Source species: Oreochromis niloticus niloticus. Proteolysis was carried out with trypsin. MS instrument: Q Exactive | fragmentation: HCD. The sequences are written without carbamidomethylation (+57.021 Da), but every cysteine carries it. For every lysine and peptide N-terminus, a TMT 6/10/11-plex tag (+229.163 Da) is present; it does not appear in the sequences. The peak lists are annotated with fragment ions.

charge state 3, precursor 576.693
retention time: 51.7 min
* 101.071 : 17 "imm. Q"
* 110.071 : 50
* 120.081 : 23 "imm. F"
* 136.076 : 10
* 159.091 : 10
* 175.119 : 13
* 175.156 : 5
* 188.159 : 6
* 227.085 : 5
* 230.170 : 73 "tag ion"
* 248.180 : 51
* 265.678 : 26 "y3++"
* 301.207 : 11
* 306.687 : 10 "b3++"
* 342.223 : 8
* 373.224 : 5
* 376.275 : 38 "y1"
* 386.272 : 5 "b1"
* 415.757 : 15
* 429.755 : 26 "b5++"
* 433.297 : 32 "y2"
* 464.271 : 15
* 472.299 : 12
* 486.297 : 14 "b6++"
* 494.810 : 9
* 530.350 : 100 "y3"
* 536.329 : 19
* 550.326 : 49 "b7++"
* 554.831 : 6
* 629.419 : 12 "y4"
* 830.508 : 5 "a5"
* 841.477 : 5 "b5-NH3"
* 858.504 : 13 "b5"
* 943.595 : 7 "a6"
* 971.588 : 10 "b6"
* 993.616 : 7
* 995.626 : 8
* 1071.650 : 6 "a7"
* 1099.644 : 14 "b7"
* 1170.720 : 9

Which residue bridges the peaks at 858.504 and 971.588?
The observed gap, 113.084, agrees with the residue mass of leucine or isoleucine (L/I), 113.084.

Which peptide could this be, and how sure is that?
RPEVFIQVPGK
P(correct): 0.99

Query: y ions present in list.
y1, y2, y3 and y4.

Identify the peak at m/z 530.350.
The signal at m/z 530.350 is annotated y3: the last 3 residues (PGK), charge 1+.

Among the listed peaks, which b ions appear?
b1, b3, b5, b6 and b7.